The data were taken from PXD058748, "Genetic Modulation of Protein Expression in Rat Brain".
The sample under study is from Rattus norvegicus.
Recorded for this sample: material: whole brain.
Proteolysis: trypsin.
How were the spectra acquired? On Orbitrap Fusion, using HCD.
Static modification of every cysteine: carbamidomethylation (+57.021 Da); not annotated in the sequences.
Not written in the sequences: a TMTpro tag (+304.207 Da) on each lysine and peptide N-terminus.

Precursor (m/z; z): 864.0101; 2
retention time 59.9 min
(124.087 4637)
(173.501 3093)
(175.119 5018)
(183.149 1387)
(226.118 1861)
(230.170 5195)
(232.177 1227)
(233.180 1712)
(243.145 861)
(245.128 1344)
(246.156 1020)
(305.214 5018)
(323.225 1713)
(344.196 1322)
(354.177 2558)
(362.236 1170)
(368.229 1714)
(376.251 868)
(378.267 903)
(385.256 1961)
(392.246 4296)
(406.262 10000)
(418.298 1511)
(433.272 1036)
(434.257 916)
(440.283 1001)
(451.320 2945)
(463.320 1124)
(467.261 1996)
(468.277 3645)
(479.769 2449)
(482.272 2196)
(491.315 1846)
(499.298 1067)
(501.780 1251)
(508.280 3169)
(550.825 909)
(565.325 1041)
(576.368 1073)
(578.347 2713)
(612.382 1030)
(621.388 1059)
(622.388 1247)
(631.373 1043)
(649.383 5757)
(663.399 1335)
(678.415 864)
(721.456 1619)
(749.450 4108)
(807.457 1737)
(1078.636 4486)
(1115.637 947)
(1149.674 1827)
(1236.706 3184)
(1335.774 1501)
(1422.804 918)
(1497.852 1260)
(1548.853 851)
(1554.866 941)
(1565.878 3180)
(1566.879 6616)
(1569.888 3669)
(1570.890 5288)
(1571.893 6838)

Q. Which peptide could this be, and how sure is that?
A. SVSAPQQIINPIR
How sure: 0.99
Could also be: none found

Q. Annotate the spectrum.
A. y1 at 175.119 | whole tag at 305.214 | internal-PQQ at 354.177 | y3-NH3 at 368.229 | y3 at 385.256 | b1 at 392.246 | a2 at 463.320 | internal-PQQI at 467.261 | y4-NH3 at 482.272 | b2 at 491.315 | y4 at 499.298 | b3 at 578.347 | y5 at 612.382 | a4 at 621.388 | b4-H2O at 631.373 | b4 at 649.383 | y9 at 1078.636 | b8 at 1115.637 | y10 at 1149.674 | y11 at 1236.706 | y12 at 1335.774

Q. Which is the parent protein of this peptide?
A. Insulin receptor substrate 1 (Irs1, P35570), residues 635 to 647.

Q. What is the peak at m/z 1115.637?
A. m/z 1115.637 is identified as b8, representing the first 8 residues (SVSAPQQI), charge 1+.